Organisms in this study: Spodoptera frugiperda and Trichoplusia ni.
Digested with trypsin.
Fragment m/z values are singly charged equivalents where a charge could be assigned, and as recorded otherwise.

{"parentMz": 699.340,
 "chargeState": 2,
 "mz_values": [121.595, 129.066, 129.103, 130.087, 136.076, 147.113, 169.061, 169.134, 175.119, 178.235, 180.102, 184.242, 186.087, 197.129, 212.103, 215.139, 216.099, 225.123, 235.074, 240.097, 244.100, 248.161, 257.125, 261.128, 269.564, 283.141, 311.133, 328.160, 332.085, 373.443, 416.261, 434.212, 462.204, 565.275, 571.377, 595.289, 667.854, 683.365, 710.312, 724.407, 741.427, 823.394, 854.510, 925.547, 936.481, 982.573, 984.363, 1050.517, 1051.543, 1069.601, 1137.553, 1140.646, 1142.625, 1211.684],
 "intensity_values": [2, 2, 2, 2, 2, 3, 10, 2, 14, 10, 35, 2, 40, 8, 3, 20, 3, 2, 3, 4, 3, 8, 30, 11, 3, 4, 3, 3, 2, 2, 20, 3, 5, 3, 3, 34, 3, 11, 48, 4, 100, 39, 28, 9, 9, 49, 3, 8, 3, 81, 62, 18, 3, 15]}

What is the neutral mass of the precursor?
That works out to 1396.665 Da: (m/z − 1.00728) × 2.

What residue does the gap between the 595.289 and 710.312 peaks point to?
gap=115.023; residue=asparagine (N) with deamidation; residue mass=115.027

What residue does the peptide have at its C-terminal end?
Arginine [R].

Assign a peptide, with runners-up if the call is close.
1. IM[Oxidation]SNLLN[Deamidated]GTFDR (confident)

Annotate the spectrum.
1137.553 → y10
710.312 → y6
823.394 → y7
595.289 → y5
175.119 → y1
261.128 → b2
936.481 → y8
1050.517 → y9
197.129 → b2-CH4SO
462.204 → b4

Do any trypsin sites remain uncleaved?
Zero missed sites.

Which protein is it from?
Proteasome-associated protein ECM29 homolog (LOC113495072, A0A7E5VME0, Trichoplusia ni), residues 1444 to 1455.

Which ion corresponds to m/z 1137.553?
m/z 1137.553 is identified as y10, representing the last 10 residues (SNLLNGTFDR), charge 1+.